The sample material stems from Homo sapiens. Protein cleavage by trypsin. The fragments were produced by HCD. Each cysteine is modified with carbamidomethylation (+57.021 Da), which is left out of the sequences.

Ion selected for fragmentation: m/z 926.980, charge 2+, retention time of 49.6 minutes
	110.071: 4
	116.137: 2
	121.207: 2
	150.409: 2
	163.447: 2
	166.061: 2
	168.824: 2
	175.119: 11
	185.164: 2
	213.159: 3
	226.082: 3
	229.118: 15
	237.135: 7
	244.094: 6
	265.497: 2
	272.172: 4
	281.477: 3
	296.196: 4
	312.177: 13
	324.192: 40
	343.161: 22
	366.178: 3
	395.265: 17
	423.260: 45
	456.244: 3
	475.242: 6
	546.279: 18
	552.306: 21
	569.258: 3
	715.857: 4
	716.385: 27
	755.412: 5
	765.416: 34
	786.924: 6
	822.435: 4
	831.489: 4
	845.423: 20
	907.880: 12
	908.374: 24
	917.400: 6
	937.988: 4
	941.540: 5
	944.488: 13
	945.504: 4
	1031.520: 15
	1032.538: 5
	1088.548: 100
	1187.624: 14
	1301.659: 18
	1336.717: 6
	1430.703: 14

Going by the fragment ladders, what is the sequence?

Precursor record: m/z 926.980 | charge 2+ | neutral mass 1851.945 Da.

y ions read from the C-terminal end; the starting point is water plus a proton (19.018):
y1 175.119: +156.101 = R
y2 312.177: +137.058 = H
y3 475.242: +163.065 = Y
y4 546.279: +71.037 = A
y6 716.385: +170.106 = a gap (could be A + V, or G + L/I, in either order)
y7 845.423: +129.038 = E
y8 944.488: +99.065 = V
y9 1031.520: +87.032 = S
y10 1088.548: +57.028 = G
y11 1187.624: +99.076 = V
y12 1301.659: +114.035 = N
y13 1430.703: +129.044 = E
Last y ion to MH+: 422.25 = an unassigned stretch

b series read N-terminus first; origin at a proton (1.007):
b? 324.192: +323.185 = an unassigned stretch
b? 423.260: +99.068 = V
b? 552.306: +129.046 = E
b? 765.416: +213.110 = a gap (could be G + R, or N + V, in either order)
b? 822.435: +57.019 = G

The steps fix {323.185}VENVGSVE{170.106}AYHR, where a mass stands for residues that they leave open.

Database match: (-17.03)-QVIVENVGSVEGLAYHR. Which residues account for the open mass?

Gap 323.185 -> (-17.03)-QVI (323.185)
Gap 170.106 -> GL (170.106)
Whole peptide: calculated 1851.948 Da, measured 1851.945.

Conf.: confident
Annotated peaks: [(110.071, "imm H"), (175.119, "y1"), (185.164, "VI-CO internal"), (213.159, "VI internal"), (226.082, "EN-H2O internal"), (229.118, "VE internal"), (244.094, "EN internal"), (296.196, "a3"), (312.177, "y2"), (324.192, "b3"), (343.161, "VEN internal"), (395.265, "a4"), (423.260, "b4"), (456.244, "IVEN internal"), (475.242, "y3"), (546.279, "y4"), (552.306, "b5"), (715.857, "y13++"), (716.385, "y6"), (765.416, "b7"), (822.435, "b8"), (845.423, "y7"), (944.488, "y8"), (1031.520, "y9"), (1088.548, "y10"), (1187.624, "y11"), (1301.659, "y12"), (1430.703, "y13")]